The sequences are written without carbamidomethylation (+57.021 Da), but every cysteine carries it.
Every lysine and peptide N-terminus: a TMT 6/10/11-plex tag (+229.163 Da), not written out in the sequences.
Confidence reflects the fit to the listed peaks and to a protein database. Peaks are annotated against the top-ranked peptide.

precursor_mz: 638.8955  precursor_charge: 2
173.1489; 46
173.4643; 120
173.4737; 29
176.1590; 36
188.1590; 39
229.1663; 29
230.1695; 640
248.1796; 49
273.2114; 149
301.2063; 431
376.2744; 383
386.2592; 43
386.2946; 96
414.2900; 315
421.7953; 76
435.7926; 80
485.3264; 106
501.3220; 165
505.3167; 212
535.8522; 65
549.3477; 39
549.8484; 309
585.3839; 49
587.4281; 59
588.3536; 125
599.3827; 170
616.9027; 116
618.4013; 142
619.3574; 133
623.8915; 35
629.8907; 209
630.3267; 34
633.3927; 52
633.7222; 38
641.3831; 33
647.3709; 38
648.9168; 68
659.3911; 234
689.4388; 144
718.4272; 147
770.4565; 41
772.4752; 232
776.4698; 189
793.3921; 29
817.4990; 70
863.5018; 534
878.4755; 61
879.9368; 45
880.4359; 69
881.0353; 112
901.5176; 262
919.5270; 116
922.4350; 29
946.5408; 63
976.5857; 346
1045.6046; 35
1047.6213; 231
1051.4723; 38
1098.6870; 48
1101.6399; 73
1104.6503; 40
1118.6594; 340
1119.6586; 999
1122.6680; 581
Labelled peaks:
- 376.2744: y1 +K
- 505.3167: y2 +E
- 618.4013: y3 +L
- 689.4388: y4 +A
- 776.4698: y5 +S
- 863.5018: y6 +S
- 976.5857: y7 +I
- 301.2063: b1 +A
- 414.2900: b2 +I
- 501.3220: b3 +S
- 588.3536: b4 +S
- 659.3911: b5 +A
- 772.4752: b6 +L
- 901.5176: b7 +E
- 641.3831: b5-H2O
- 273.2114: a1
- 386.2946: a2
- 629.8907: precursor-H2O++
- 230.1695: tag ion
Top hit: AISSALEK (high, 99%)
Modifications: only the fixed ones | Chemical formula: C51[13C]8H103N11[15N]2O17 | Precursor error: -3.1 ppm | Bond coverage: 7 of 7 | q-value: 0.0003 | From protein: glutamate-5-semialdehyde dehydrogenase (CTHT_0051500, G0SDE5) | Residues: 169-176 | Protein's organism: Chaetomium thermophilum | Neutral mass: 1275.776 Da | Order taken from the database: none

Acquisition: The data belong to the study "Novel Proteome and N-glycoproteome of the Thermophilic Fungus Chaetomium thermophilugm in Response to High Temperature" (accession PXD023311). Species sampled: Thermochaetoides thermophila. Conditions of this sample: strain: CGMCC 3.17990; material: mycelium; medium: CCM medium; time: 3 days growth; temperature: 30, 50 and 55 °C mixed in one TMT set; fraction: 8. The protease here was trypsin. Spectra were recorded on Q Exactive Plus using HCD fragmentation.